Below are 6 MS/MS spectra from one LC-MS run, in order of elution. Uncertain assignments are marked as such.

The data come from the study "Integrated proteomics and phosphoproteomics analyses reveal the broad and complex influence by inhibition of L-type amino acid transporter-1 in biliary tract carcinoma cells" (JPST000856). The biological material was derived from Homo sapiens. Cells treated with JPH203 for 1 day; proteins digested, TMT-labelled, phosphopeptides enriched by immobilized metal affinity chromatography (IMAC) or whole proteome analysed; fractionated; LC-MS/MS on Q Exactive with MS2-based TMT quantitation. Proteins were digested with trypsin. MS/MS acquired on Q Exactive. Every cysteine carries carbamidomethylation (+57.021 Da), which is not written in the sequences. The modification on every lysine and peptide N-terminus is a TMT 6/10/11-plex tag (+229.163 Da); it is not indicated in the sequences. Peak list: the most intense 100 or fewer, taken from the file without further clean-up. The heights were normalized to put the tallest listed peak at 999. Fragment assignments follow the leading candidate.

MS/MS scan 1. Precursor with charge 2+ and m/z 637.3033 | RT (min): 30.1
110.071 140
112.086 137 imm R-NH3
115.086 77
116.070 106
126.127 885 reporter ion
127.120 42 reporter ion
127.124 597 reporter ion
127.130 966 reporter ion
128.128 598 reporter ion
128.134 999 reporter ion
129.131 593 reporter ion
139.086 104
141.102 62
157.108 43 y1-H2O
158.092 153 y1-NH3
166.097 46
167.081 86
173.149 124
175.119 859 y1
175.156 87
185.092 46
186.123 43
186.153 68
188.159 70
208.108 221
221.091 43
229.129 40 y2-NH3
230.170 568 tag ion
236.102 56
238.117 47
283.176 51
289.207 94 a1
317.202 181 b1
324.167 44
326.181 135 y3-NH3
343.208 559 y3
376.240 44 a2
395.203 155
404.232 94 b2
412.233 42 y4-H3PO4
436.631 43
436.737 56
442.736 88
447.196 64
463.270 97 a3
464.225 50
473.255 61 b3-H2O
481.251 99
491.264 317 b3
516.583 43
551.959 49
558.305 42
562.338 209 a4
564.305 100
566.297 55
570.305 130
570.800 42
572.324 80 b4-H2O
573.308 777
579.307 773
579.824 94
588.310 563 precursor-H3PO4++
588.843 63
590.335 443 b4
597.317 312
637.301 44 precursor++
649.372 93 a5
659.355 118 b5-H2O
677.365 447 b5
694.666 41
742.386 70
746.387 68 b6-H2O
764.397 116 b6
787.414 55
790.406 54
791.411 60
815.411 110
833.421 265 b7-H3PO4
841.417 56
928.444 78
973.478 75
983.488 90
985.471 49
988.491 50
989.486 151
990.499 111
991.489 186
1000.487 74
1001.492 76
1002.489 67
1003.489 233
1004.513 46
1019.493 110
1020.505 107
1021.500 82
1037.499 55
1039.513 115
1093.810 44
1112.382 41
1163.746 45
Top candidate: SSSVSSS(+79.97)PAR
How sure: 98%
Monoisotopic mass: 1272.5914 Da
Intensity explained: 61%
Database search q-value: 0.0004
Residues whose order the peaks leave open: P8-A9

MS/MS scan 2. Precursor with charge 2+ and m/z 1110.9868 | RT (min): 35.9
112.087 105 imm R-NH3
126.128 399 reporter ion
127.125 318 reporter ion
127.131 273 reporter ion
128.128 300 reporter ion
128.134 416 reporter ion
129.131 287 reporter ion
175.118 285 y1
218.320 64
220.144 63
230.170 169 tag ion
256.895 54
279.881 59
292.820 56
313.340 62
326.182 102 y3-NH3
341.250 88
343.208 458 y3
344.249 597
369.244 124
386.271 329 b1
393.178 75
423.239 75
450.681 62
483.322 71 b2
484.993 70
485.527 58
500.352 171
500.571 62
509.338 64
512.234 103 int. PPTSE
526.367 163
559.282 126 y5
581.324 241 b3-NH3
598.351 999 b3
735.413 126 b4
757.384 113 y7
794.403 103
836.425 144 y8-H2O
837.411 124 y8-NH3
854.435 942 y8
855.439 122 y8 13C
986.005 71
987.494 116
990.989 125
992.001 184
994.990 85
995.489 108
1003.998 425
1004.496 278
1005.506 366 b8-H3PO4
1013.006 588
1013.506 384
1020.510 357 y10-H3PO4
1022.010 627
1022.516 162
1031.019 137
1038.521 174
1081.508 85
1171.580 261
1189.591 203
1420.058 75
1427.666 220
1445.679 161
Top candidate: RPDHSGGS(+79.97)PS(+79.97)PPTSEPAR
How sure: 95%
Monoisotopic mass: 2219.9565 Da
Intensity explained: 53%
Residues whose order the peaks leave open: S5-S10, P12-T13, S14-E15, P16-A17

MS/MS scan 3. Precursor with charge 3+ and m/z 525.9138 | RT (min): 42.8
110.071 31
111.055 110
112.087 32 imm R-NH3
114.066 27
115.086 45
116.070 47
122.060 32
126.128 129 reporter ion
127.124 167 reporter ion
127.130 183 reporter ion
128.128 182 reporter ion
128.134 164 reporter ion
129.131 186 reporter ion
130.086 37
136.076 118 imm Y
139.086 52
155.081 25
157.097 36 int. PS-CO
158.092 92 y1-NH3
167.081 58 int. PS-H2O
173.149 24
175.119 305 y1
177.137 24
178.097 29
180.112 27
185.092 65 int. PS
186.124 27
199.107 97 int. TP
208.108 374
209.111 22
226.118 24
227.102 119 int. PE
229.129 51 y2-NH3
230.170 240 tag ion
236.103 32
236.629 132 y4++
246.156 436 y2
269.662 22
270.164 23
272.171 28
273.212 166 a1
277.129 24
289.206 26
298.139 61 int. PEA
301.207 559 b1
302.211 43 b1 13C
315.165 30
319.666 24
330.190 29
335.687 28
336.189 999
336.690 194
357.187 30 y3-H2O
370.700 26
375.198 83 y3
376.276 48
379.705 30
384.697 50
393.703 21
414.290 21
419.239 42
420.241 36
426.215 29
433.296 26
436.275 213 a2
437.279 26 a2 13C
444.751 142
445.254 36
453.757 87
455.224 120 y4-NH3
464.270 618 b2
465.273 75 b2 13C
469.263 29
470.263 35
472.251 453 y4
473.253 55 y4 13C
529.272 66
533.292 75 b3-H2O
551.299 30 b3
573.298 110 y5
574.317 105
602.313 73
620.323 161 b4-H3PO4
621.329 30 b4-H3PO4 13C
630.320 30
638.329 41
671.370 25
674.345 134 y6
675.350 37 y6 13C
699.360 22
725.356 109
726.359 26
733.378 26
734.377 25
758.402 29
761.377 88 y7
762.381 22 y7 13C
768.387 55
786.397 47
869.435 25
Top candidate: AYSS(+79.97)PSTTPEAR
How sure: 75%
Other candidates: AYSSPS(+79.97)TTPEAR 20%
Positional isomers that this scan does not fully resolve.

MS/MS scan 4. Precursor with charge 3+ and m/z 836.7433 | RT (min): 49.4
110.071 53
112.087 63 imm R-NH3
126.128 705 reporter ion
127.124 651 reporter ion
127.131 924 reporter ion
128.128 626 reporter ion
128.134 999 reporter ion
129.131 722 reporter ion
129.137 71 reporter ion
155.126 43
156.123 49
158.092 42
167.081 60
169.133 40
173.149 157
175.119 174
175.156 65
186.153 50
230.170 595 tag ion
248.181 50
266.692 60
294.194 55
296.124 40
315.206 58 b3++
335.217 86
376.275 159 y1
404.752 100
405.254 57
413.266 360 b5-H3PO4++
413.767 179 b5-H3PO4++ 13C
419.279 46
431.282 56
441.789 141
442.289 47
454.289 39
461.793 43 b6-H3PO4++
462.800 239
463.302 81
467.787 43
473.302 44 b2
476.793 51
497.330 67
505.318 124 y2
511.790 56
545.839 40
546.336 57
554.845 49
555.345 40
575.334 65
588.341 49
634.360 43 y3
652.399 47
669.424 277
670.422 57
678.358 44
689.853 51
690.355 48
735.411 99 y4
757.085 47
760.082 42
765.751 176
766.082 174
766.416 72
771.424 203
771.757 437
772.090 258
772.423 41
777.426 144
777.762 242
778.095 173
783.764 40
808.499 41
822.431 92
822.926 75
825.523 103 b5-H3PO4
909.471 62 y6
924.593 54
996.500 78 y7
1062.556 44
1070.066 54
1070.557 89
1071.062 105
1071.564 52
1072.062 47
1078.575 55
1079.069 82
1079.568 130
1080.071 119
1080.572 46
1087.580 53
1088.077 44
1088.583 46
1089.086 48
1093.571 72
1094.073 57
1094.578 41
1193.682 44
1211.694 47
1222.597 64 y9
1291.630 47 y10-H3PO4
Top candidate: RSRLT(+79.97)PVS(+79.97)PESSSTEEK
How sure: 70%
Other candidates: RSRLT(+79.97)PVSPES(+79.97)SSTEEK 15%; RSRLT(+79.97)PVSPESS(+79.97)STEEK 5%
Positional isomers that this scan does not fully resolve.

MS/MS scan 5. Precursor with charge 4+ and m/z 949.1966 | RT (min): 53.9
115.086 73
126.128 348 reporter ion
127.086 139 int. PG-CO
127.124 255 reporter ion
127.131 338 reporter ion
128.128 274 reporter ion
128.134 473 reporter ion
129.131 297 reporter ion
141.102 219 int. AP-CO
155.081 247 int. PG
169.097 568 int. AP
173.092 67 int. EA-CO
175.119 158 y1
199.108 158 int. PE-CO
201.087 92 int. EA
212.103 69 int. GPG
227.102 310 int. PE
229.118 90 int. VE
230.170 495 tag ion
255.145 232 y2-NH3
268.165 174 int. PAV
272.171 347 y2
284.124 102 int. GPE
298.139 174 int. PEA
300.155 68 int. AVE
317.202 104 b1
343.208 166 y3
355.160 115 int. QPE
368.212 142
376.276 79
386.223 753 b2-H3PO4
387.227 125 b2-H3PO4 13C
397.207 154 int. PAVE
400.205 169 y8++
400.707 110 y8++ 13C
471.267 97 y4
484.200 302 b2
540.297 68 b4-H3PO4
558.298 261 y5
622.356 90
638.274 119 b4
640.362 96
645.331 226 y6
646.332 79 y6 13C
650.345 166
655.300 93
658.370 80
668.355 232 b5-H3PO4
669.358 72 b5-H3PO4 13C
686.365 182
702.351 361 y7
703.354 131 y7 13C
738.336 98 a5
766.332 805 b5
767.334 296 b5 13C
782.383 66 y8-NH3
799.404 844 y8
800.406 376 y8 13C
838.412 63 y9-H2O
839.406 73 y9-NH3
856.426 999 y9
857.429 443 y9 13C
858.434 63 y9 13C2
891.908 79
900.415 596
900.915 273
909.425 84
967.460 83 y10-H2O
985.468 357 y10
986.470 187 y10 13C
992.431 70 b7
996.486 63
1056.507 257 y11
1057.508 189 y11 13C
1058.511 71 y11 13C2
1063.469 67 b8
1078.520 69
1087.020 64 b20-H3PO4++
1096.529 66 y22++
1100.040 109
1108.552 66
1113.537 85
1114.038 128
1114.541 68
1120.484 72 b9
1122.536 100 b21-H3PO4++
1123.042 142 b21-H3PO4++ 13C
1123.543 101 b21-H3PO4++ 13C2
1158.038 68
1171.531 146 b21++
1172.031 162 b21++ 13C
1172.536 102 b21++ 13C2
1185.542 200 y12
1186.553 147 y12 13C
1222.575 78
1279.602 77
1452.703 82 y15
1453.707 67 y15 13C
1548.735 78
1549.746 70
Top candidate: SS(+79.97)PGQPEAGPEGAQERPSQAAPAVEAEGPGSSQAPR
How sure: 98%
Monoisotopic mass: 3792.7543 Da
Intensity explained: 84%
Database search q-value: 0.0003
Residues whose order the peaks leave open: P3-G4, P6-E7, P10-Q14, E15-A21, P22-V24

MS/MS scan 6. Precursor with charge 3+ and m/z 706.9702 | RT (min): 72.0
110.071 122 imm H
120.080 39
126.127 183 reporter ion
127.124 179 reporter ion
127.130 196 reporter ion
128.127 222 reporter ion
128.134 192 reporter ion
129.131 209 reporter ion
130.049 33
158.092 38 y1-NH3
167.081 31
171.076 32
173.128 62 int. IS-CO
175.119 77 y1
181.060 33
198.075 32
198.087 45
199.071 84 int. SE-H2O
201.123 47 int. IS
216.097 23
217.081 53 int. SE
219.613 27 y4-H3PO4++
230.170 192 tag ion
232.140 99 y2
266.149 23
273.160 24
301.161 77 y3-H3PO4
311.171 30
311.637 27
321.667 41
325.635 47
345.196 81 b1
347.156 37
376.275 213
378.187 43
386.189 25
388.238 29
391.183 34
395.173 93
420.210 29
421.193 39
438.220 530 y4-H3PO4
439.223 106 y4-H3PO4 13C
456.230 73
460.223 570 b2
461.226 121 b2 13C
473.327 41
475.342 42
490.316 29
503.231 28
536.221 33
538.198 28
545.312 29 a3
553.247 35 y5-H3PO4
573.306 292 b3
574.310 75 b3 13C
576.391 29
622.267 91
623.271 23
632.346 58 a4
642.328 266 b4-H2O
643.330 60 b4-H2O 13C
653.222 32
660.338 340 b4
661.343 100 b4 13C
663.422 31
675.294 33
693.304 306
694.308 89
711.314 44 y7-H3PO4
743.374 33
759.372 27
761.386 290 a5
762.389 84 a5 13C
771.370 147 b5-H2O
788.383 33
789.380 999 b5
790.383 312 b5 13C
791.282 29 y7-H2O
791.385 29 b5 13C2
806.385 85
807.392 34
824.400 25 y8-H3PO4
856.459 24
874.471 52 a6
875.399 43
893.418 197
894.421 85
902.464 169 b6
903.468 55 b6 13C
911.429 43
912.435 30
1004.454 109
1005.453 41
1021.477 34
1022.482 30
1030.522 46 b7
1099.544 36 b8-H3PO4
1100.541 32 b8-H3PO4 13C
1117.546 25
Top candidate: DDISEIQS(+79.97)LASDHS(+79.97)GR
How sure: 75%
Other candidates: DDISEIQSLAS(+79.97)DHS(+79.97)GR 15%; DDISEIQS(+79.97)LAS(+79.97)DHSGR 10%
Positional isomers that this scan does not fully resolve.